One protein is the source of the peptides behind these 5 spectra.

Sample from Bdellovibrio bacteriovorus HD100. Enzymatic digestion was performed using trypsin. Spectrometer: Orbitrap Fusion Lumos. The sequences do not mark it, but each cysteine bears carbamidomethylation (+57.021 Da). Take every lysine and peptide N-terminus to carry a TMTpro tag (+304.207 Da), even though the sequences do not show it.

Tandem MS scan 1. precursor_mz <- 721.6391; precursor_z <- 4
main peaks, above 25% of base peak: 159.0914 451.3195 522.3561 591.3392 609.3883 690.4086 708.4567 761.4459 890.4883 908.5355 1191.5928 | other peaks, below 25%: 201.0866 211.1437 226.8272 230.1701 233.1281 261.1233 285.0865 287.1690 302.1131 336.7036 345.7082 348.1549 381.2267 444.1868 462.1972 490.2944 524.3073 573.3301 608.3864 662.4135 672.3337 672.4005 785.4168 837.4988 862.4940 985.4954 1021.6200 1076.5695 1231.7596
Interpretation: GQTVAEWDPYSNPIIAEVSAK
Reliability: very high
Peak assignments: immonium W at 159.0914; AE internal at 201.0866; PI internal at 211.1437; PY-CO internal at 233.1281; PY internal at 261.1233; WD internal at 302.1131; PYS internal at 348.1549; y1 at 451.3195; PYSN internal at 462.1972; b2 at 490.2944; y2 at 522.3561; PIIAE internal at 524.3073; b3-H2O at 573.3301; b3 at 591.3392; y3 at 609.3883; a4 at 662.4135; PYSNPI internal at 672.3337; b4-H2O at 672.4005; b4 at 690.4086; y4 at 708.4567; b5 at 761.4459; y5 at 837.4988; a6 at 862.4940; b6 at 890.4883; y6 at 908.5355; y7 at 1021.6200; b7 at 1076.5695; b8 at 1191.5928; y9 at 1231.7596

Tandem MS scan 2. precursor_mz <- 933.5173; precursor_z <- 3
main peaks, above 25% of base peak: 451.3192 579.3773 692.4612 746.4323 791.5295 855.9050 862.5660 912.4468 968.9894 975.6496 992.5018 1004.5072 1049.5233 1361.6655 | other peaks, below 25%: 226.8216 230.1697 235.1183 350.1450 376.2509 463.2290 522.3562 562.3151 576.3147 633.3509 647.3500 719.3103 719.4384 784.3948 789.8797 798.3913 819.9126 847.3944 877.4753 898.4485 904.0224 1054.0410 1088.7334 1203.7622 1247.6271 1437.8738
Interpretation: AGEALMDGPTNPHDILAVLGAK
Reliability: very high
Peak assignments: PH internal at 235.1183; PHD internal at 350.1450; b1 at 376.2509; y1 at 451.3192; PHDI internal at 463.2290; y2 at 522.3562; b3 at 562.3151; PHDIL internal at 576.3147; y3 at 579.3773; b4 at 633.3509; PHDILA internal at 647.3500; y4 at 692.4612; y11 2+ at 719.4384; b5 at 746.4323; b13-NH3 2+ at 789.8797; y5 at 791.5295; b13 2+ at 798.3913; b14-NH3 2+ at 847.3944; b14 2+ at 855.9050; y6 at 862.5660; b6 at 877.4753; y15 2+ at 904.0224; b15 2+ at 912.4468; b16 2+ at 968.9894; y7 at 975.6496; b7 at 992.5018; b17 2+ at 1004.5072; b8 at 1049.5233; b18 2+ at 1054.0410; y8 at 1088.7334; y9 at 1203.7622; b10 at 1247.6271; b11 at 1361.6655; y11 at 1437.8738

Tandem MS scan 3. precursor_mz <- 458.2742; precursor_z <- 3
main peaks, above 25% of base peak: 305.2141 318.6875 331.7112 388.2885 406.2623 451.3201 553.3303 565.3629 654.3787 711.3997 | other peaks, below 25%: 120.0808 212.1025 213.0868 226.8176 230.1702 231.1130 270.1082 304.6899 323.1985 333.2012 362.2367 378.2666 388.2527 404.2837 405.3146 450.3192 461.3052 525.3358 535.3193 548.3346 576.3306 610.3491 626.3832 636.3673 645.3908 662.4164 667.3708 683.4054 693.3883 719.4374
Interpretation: TFTGPNK
Reliability: very high
Peak assignments: immonium F at 120.0808; PN internal at 212.1025; tag ion at 305.2141; y3-NH3 2+ at 323.1985; y3 2+ at 331.7112; a1 at 378.2666; b1 at 406.2623; y1 at 451.3201; a2 at 525.3358; b2-H2O at 535.3193; y2-NH3 at 548.3346; b2 at 553.3303; y2 at 565.3629; a3 at 626.3832; b3-H2O at 636.3673; y3-NH3 at 645.3908; b3 at 654.3787; y3 at 662.4164; a4 at 683.4054; b4-H2O at 693.3883; b4 at 711.3997; y4 at 719.4374

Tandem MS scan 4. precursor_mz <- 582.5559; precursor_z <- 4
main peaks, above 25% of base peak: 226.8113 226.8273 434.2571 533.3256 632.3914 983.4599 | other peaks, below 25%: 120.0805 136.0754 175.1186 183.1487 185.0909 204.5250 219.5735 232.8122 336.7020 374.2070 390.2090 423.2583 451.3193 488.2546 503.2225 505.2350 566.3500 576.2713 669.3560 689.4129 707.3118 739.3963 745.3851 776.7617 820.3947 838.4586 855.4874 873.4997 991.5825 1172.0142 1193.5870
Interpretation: EVVGPSFNPIYIMADSGAR
Reliability: very high
Peak assignments: immonium F at 120.0805; immonium Y at 136.0754; y1 at 175.1186; PS internal at 185.0909; PIY internal at 374.2070; y4 at 390.2090; b1 at 434.2571; y5 at 505.2350; b2 at 533.3256; y6 at 576.2713; b3 at 632.3914; b4 at 689.4129; y7 at 707.3118; y8 at 820.3947; b6-H2O at 855.4874; b6 at 873.4997; y9 at 983.4599; y11 at 1193.5870

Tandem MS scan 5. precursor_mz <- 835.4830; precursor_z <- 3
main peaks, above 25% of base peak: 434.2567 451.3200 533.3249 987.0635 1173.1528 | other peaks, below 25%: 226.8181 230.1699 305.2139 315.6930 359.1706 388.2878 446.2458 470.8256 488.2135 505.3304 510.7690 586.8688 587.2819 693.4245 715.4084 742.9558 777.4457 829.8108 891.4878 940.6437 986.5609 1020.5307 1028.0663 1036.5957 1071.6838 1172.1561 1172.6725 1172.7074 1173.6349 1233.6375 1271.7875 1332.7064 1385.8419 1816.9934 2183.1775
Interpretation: EVPFNEVNVTMGKK
Reliability: very high
Peak assignments: tag ion at 305.2139; PFN internal at 359.1706; b1 at 434.2567; y1 at 451.3200; y3 2+ at 470.8256; PFNE internal at 488.2135; a2 at 505.3304; b2 at 533.3249; y5 2+ at 586.8688; PFNEV internal at 587.2819; y7 2+ at 693.4245; y8 2+ at 742.9558; b4 at 777.4457; precursor-NH3 3+ at 829.8108; b5 at 891.4878; y3 at 940.6437; y12 2+ at 986.5609; y12 2+ M+1 at 987.0635; b6 at 1020.5307; y4 at 1071.6838; b8 at 1233.6375; y6 at 1271.7875; b9 at 1332.7064; y7 at 1385.8419

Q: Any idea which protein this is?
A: DNA-directed RNA polymerase subunit beta' (rpoC, Q6MJ10).

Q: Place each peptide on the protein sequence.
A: TFTGPNK (315-321), EVPFNEVNVTMGKK (573-586), EVVGPSFNPIYIMADSGAR (699-717), GQTVAEWDPYSNPIIAEVSAK (1000-1020), AGEALMDGPTNPHDILAVLGAK (1186-1207).

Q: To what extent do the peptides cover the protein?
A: 83 of 1375 residues (6%).